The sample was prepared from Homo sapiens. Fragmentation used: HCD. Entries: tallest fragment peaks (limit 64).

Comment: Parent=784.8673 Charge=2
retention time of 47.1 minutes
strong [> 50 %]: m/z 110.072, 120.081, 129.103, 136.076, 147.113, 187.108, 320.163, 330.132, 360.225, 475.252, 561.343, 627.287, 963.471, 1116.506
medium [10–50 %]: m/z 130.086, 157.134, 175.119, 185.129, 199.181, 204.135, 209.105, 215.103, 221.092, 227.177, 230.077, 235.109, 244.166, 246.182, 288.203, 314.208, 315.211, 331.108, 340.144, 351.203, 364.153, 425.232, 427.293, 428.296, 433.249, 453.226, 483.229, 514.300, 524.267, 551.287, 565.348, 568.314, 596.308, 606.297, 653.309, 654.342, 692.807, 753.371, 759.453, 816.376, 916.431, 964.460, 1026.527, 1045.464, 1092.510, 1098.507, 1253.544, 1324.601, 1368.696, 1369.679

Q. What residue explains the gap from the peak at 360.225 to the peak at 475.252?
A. Difference 115.027, in line with asparagine (N) with deamidation (residue mass 115.027).

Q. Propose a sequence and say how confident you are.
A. ALMHAEYFMN[Deamidated]NVK
Certainty: confident
Lower-ranked matches: nothing close

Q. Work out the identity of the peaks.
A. 147.113 [y_1], 246.182 [y_2], 360.225 [y_3], 475.252 [y_4], 606.297 [y_5], 916.431 [y_7], 1045.464 [y_8], 1116.506 [y_9], 627.287 [y_10²⁺], 692.807 [y_11²⁺], 185.129 [b_2], 453.226 [b_4], 524.267 [b_5], 653.309 [b_6], 816.376 [b_7], 129.103 [y_1-H2O], 130.086 [y_1-NH3], 157.134 [a_2], 425.232 [a_4], 209.105 [internal HA], 230.077 [internal N[Deamidated]N], 340.144 [internal MHA], 364.153 [internal AEY], 110.072 [imm. H], 120.081 [imm. F], 136.076 [imm. Y]

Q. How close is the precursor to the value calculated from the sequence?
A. Using the theoretical m/z of 784.8654, one obtains an error of +2.4 ppm.